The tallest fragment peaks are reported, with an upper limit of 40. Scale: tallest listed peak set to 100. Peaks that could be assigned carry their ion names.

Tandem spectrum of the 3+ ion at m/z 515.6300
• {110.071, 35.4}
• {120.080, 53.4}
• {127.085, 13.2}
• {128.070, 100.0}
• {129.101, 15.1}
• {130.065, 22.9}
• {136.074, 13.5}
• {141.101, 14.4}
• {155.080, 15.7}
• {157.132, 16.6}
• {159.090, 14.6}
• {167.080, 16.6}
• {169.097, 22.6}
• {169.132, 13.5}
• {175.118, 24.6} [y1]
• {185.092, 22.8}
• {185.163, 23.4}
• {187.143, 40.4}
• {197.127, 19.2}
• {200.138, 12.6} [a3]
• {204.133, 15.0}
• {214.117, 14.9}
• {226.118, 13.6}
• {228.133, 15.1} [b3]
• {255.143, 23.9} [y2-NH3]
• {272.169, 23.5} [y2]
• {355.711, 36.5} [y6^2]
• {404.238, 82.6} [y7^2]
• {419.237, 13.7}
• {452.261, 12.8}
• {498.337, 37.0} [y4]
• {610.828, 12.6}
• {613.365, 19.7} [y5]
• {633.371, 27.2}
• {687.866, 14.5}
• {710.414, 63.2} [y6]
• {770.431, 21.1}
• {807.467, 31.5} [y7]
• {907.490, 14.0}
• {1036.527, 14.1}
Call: GAVNIPSVPPDLLPR
P(correct): 99%
Other contenders: none in contention
Modifications: none | Formula: C70H117N19O20 | Error: -2.6 ppm | Cleavages seen: 7 of 14 | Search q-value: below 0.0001 | Organism: Nitrospira moscoviensis | Measured neutral mass: 1543.868 Da | Order taken from the database: G1-V3, N4-V8
Probable co-eluting peptide: EDLLTLGPALEHHTLFPR/4 at m/z 515.53, with 419.237 y3; 633.371 y5; 770.431 y6; 907.490 y7; 1036.527 y8

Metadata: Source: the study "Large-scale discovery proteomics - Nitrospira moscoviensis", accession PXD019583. The sample was taken from Nitrospira moscoviensis. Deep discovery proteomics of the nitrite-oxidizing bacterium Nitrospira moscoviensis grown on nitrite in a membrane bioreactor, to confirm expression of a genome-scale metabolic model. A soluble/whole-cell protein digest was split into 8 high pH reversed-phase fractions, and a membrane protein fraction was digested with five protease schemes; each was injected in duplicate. Sample conditions: run type: fraction series; strain: M-1; genome: NZ_CP011801.1; material: cells; medium: NOB mineral salts medium with nitrite; setting: membrane bioreactor, steady state; extract: soluble protein fraction, high pH reversed-phase fractionated; fraction: high pH fraction 6. Digestion protease: trypsin. Acquired on Q Exactive.